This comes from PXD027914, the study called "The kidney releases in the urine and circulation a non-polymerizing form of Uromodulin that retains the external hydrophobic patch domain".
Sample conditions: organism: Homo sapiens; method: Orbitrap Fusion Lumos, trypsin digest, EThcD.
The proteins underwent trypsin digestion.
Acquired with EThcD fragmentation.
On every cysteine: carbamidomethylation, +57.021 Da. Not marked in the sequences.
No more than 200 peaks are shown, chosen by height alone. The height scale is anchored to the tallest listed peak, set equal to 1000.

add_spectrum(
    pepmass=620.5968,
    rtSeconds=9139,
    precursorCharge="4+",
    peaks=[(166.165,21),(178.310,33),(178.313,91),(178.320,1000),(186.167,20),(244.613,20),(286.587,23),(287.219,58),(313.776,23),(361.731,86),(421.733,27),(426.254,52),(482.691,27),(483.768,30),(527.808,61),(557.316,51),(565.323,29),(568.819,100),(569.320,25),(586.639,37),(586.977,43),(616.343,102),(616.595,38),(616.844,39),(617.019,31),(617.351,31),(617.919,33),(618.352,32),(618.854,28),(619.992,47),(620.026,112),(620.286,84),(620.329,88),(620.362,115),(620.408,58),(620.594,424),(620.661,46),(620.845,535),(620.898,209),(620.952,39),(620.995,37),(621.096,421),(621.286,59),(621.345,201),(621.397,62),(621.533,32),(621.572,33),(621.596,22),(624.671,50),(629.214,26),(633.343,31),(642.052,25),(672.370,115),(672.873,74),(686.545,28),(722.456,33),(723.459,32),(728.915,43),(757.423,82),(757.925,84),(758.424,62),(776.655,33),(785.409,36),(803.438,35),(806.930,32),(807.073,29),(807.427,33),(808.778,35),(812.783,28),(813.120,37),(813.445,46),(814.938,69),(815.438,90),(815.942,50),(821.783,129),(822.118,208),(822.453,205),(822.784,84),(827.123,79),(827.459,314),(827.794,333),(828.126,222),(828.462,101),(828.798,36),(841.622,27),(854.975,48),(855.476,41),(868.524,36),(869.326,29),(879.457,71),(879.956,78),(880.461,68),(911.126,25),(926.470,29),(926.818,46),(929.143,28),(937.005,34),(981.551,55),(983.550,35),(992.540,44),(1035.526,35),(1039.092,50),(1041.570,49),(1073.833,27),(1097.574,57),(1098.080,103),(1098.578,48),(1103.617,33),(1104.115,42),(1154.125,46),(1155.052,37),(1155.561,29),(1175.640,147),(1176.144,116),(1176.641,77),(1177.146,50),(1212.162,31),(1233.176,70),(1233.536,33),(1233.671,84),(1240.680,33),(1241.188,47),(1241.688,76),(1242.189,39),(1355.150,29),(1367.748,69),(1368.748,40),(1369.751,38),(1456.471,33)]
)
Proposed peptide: RIEPLIEDGLVDEVLRPLMSGK (very strong, 99%)
Modified residues: none; Molecular formula: C109H187N29O34S; Error: +2.6 ppm; Share of listed intensity explained: 37%; Backbone bonds with an ion: 14 of 21; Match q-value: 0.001; Precursor neutral mass: 2478.358 Da
What each peak is: 287.219 (c2), 361.731 (b6^2+), 426.254 (b7^2+), 483.768 (b8^2+), 557.316 (z10^2+), 565.323 (y10^2+), 568.819 (b10^2+), 569.320 (b10^2+ 13C), 586.639 (y16^3+), 586.977 (y16^3+ 13C), 616.343 (p-NH3^4+), 616.595 (p-NH3^4+ 13C), 616.844 (p-NH3^4+ 13C2), 618.352 (b11^2+), 618.854 (b11^2+ 13C), 620.594 (p^4+), 620.845 (p^4+ 13C), 672.370 (y12^2+), 672.873 (y12^2+ 13C), 722.456 (b6), 728.915 (y13^2+), 757.423 (y14^2+), 757.925 (y14^2+ 13C), 758.424 (y14^2+ 13C2), 806.930 (z15^2+), 807.427 (z15^2+ 13C), 827.123 (p^3+), 854.975 (c15^2+), 855.476 (c15^2+ 13C), 868.524 (c7), 879.457 (y16^2+), 879.956 (y16^2+ 13C), 880.461 (y16^2+ 13C2), 981.551 (c17^2+), 983.550 (c8), 992.540 (y18^2+), 1097.574 (z20^2+), 1098.080 (z20^2+ 13C), 1098.578 (z20^2+ 13C2), 1103.617 (c19^2+), 1104.115 (c19^2+ 13C), 1154.125 (z21^2+), 1175.640 (c21^2+), 1176.144 (c21^2+ 13C), 1176.641 (c21^2+ 13C2), 1177.146 (c21^2+ 13C3), 1367.748 (c12), 1368.748 (c12 13C), 1369.751 (c12 13C2)